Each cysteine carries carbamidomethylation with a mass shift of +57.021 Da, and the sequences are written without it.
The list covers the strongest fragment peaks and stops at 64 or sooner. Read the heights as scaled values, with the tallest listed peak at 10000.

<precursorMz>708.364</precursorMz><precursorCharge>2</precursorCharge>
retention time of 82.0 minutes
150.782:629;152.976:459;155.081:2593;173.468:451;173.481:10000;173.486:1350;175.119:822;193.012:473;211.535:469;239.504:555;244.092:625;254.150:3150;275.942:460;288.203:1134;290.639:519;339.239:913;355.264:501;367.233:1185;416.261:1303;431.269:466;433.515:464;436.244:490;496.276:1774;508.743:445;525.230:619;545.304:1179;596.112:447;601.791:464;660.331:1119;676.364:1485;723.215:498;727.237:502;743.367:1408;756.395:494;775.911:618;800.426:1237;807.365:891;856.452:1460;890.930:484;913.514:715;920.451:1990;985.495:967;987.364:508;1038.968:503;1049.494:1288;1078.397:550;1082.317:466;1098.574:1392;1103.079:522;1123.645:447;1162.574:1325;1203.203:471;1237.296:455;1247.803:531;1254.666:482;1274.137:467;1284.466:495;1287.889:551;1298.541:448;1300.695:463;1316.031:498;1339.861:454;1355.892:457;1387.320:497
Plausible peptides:
1. PGVLELM(ox)DEGLAR	99%
Modified residues: oxidation on M7; Molecular formula: C60H102N16O21S; Calculated monoisotopic mass: 1414.7126 Da; Intensity explained: 45%; Source protein: Uncharacterized protein (CHLRE_14g623000v5, A0A2K3CY49); Location: 169-181; Protein's organism: Chlamydomonas reinhardtii; Neutral mass: 1414.713 Da; Order not fixed by the main ion series: P1-G2, G10-A12
Marked peaks:
150.782:629 [none];152.976:459 [none];155.081:2593 [b2];173.468:451 [none];173.481:10000 [none];173.486:1350 [none];175.119:822 [y1];193.012:473 [none];211.535:469 [none];239.504:555 [none];244.092:625 [none];254.150:3150 [b3];275.942:460 [none];288.203:1134 [none];290.639:519 [none];339.239:913 [a4];355.264:501 [none];367.233:1185 [b4];416.261:1303 [y4];431.269:466 [none];433.515:464 [none];436.244:490 [none];496.276:1774 [b5];508.743:445 [none];525.230:619 [none];545.304:1179 [y5];596.112:447 [none];601.791:464 [none];660.331:1119 [y6];676.364:1485 [prec-64^2+];723.215:498 [none];727.237:502 [none];743.367:1408 [y7-64];756.395:494 [b7];775.911:618 [none];800.426:1237 [none];807.365:891 [y7];856.452:1460 [y8-64];890.930:484 [none];913.514:715 [none];920.451:1990 [y8];985.495:967 [y9-64];987.364:508 [none];1038.968:503 [none];1049.494:1288 [y9];1078.397:550 [none];1082.317:466 [none];1098.574:1392 [y10-64];1103.079:522 [none];1123.645:447 [none];1162.574:1325 [y10];1203.203:471 [none];1237.296:455 [none];1247.803:531 [none];1254.666:482 [y12-64];1274.137:467 [none];1284.466:495 [none];1287.889:551 [none];1298.541:448 [none];1300.695:463 [none];1316.031:498 [none];1339.861:454 [none];1355.892:457 [none];1387.320:497 [none]

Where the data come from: Sample: Chlamydomonas reinhardtii. Experimental condition: material: soluble secretome of mating gametes; extract: SDS-PAGE gel slice, tryptic digest. For digestion, trypsin was used. MS2 spectra: HCD, acquired on Orbitrap Fusion.